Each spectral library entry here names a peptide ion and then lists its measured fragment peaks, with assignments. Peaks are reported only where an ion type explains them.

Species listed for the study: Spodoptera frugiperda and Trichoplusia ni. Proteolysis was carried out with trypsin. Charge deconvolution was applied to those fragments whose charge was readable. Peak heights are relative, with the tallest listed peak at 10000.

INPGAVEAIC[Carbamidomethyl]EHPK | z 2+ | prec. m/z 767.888
110.072|3503 <H immonium>
127.087|589 <internal PG-28>
129.102|1564 <y1-18>
130.086|692 <y1-17>
147.113|1427 <y1>
155.081|3762 <internal PG>
200.139|898 <a2>
211.107|1181 <b2-17>
212.102|649 <internal NP>
226.119|8745 <internal PGA>
228.134|3533 <b2>
235.120|665 <internal HP>
244.165|4446 <y2>
269.125|532 <internal NPG>
297.192|4563 <a3>
325.187|3333 <b3>
340.162|714 <internal NPGA>
365.182|1313 <b4-17>
381.224|1615 <y3>
427.139|1127 <internal C[Carbamidomethyl]EH>
436.220|1227 <b5-17>
454.230|1591 <internal PGAVE>
510.266|584 <y4>
525.268|1587 <internal PGAVEA>
540.220|490 <internal IC[Carbamidomethyl]EH>
670.296|3438 <y5>
783.381|2849 <y6>
854.418|5010 <y7>
965.452|1172 <y8-18>
983.460|7100 <y8>
1082.530|4199 <y9>
1153.568|2037 <y10>
1210.587|3445 <y11>
1307.641|10000 <y12>
Certainty: very strong, 99%